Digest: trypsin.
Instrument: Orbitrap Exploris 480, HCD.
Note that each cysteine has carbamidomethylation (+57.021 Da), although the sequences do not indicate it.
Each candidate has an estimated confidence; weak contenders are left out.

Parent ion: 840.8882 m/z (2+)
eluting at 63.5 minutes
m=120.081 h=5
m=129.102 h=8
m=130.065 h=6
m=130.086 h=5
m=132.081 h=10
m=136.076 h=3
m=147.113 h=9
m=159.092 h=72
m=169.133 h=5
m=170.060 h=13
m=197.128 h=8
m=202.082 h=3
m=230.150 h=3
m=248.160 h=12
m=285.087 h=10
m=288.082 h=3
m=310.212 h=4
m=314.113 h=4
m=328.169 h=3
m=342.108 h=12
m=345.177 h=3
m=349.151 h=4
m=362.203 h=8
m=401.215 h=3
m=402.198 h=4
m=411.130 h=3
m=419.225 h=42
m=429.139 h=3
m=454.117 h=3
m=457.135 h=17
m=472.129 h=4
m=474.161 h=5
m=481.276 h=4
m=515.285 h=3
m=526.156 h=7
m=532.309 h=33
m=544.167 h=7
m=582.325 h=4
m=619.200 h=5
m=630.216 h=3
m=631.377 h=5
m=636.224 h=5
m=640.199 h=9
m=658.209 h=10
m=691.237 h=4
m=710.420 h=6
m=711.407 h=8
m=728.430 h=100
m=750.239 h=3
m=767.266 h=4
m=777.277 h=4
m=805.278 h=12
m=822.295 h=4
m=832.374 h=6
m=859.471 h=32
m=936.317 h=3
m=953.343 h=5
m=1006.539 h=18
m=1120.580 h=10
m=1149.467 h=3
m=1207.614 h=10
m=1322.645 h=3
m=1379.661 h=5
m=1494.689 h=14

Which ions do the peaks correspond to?
ion	m/z
y1	147.113
y2	248.160
y3	362.203
y4	419.225
y5	532.309
y6	631.377
y7	728.430
y8	859.471
y9	1006.539
y10	1120.580
y11	1207.614
y12	1322.645
y13	1379.661
y14	1494.689
b4	474.161
b8	953.343
b10	1149.467
y1-H2O	129.102
y1-NH3	130.086
y2-H2O	230.150
y3-NH3	345.177
y4-H2O	401.215
y4-NH3	402.198
y5-NH3	515.285
y7-H2O	710.420
y7-NH3	711.407
b2-NH3	285.087
b3-NH3	342.108
b4-NH3	457.135
b5-NH3	544.167
b6-NH3	658.209
b7-NH3	805.278
b8-NH3	936.317
precursor-NH3++	832.374
internal-PV-CO	169.133
internal-PV	197.128
internal-SN	202.082
internal-N(deam)GD	288.082
internal-PVI	310.212
internal-MPV	328.169
internal-SNF	349.151
internal-PVIGN	481.276
internal-PVIGNT	582.325
imm. F	120.081
imm. W	159.092

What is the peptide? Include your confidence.
#1 WN(deam)GDSNFMPVIGNTK, 99%

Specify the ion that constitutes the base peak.
Ion: y7. m/z: 728.430. Corresponds to the last 7 residues (PVIGNTK), charge 1+.

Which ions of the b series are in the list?
b4, b8 and b10.

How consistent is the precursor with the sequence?
The computed m/z is 840.8880; the error is therefore +0.3 ppm.